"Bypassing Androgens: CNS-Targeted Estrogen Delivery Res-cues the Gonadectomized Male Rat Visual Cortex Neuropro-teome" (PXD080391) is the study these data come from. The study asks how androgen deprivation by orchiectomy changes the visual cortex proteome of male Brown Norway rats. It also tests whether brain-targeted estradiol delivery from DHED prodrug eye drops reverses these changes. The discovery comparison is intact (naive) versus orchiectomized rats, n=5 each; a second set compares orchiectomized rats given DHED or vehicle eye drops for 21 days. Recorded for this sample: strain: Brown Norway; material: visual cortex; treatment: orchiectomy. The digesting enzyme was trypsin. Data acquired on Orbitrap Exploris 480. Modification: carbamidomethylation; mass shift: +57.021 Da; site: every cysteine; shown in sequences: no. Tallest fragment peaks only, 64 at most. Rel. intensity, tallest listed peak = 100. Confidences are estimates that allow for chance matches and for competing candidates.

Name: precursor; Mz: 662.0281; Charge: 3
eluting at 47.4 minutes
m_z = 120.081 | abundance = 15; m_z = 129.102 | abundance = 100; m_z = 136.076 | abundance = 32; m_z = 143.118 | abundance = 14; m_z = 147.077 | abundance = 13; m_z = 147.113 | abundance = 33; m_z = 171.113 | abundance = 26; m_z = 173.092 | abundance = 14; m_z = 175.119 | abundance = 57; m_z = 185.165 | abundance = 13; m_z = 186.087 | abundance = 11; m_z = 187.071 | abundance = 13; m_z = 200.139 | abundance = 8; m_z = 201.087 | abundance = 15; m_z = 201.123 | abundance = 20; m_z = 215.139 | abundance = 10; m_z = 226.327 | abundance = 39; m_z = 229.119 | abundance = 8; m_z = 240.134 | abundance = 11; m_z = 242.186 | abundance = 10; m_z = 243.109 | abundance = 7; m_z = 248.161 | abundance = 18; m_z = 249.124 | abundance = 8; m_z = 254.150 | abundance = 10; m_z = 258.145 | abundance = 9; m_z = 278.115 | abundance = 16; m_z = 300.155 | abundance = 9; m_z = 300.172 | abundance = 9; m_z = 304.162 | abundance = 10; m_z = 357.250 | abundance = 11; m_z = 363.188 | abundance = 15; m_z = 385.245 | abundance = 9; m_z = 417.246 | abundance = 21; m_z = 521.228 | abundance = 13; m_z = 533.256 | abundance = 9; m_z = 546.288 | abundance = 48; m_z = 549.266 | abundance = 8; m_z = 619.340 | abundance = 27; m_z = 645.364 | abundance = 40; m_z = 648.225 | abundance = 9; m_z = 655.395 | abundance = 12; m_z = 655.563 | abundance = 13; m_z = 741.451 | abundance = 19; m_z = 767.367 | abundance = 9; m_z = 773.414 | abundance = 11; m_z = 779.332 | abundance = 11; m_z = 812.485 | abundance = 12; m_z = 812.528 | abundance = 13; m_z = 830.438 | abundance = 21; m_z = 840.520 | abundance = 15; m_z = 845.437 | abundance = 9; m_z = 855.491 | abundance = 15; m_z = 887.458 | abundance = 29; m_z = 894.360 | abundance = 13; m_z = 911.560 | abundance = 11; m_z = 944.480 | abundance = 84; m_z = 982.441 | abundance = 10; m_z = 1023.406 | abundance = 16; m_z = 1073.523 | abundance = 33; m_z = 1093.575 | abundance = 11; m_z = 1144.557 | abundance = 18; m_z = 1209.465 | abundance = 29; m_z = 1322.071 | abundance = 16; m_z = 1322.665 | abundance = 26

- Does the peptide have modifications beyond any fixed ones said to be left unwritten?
  The answer is no.

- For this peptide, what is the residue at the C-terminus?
  R (arginine).

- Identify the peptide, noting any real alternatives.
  {"KLKELEVAEGGGQVELER": "99%"}

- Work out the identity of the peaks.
  m/z 944.48: y9
m/z 175.12: y1
m/z 546.29: y4
m/z 1073.52: y10
m/z 887.46: y8
m/z 417.25: y3
m/z 830.44: y7
m/z 741.45: b6
m/z 1144.56: y11
m/z 840.52: b7
m/z 812.53: a7
m/z 911.56: b8
m/z 773.41: y6
m/z 242.19: b2
m/z 304.16: y2
m/z 300.16: internal EVA
m/z 243.11: internal GGQ